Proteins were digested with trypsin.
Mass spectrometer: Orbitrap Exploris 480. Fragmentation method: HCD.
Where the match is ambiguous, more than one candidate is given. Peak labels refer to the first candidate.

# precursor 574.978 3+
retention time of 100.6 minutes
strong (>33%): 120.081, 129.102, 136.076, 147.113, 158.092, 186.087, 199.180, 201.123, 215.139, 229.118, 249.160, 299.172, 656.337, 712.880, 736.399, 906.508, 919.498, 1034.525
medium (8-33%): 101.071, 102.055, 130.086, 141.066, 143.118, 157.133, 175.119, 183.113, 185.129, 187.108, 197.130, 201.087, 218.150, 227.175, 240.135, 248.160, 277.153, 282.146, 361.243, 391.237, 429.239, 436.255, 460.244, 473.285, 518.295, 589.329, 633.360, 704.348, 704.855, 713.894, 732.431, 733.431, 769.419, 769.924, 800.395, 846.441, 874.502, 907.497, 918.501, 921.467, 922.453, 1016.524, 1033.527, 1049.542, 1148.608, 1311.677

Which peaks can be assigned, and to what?
158.09 -> a2; 120.08 -> F immonium; 299.17 -> b3; 656.34 -> y11++; 186.09 -> b2; 201.12 -> y2-NH3; 147.11 -> y1; 136.08 -> Y immonium; 712.88 -> y12++; 129.10 -> y1-H2O; 218.15 -> y2; 1049.54 -> y9; 130.09 -> y1-NH3; 769.92 -> y13++ 13C; 769.42 -> y13++; 1148.61 -> y10; 183.11 -> y3++; 1311.68 -> y11; 282.15 -> b3-NH3; 436.26 -> y4

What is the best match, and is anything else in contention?
NALIYVDNIRDAFAK
Estimated probability: 0.99
Likely also present: IDGEDLLIMK [z=2] - 229.12 -> b2; 391.24 -> y3; 732.43 -> y6; 918.50 -> y8; 1033.53 -> y9